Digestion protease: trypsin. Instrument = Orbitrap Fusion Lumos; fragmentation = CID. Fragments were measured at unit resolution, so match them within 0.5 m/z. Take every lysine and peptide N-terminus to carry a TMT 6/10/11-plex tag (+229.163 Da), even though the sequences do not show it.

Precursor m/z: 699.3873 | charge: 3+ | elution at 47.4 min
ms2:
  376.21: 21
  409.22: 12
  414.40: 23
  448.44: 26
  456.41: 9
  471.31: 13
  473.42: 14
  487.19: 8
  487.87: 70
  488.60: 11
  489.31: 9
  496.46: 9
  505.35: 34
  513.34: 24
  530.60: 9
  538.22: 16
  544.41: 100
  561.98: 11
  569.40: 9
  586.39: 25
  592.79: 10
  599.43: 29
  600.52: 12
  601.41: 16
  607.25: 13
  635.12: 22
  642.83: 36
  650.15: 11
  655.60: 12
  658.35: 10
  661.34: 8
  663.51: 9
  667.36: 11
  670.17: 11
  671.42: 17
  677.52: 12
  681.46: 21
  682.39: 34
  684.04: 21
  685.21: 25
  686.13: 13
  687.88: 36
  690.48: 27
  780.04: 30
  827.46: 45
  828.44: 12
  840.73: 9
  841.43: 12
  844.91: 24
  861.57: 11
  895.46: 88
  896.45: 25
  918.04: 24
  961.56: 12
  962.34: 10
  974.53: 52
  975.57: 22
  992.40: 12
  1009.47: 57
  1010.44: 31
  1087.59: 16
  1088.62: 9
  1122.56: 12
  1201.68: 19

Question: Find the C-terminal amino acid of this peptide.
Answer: Arginine, i.e. R.

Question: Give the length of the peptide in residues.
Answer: 16 amino acid residues.

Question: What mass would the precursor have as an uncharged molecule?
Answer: The calculation (m/z − 1.00728) × 3 returns 2095.140 Da.

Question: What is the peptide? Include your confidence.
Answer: AGLQVEFINPIFEFSR
Confidence in the match: almost certain
Competing matches: none close

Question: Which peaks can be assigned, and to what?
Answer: [(409.22, "y3"), (448.44, "y7^2"), (471.31, "b3"), (487.87, "b7^2"), (505.35, "y8^2"), (538.22, "y4"), (544.41, "b8^2"), (561.98, "y9^2"), (599.43, "b4"), (600.52, "b4 iso1"), (601.41, "b9^2"), (650.15, "b10^2"), (685.21, "y5"), (686.13, "y5 iso1"), (780.04, "b12^2"), (827.46, "b6"), (828.44, "b6 iso1"), (844.91, "b13^2"), (895.46, "y7"), (896.45, "y7 iso1"), (918.04, "b14^2"), (961.56, "b15^2"), (974.53, "b7"), (975.57, "b7 iso1"), (1009.47, "y8"), (1010.44, "y8 iso1"), (1087.59, "b8"), (1088.62, "b8 iso1"), (1122.56, "y9"), (1201.68, "b9")]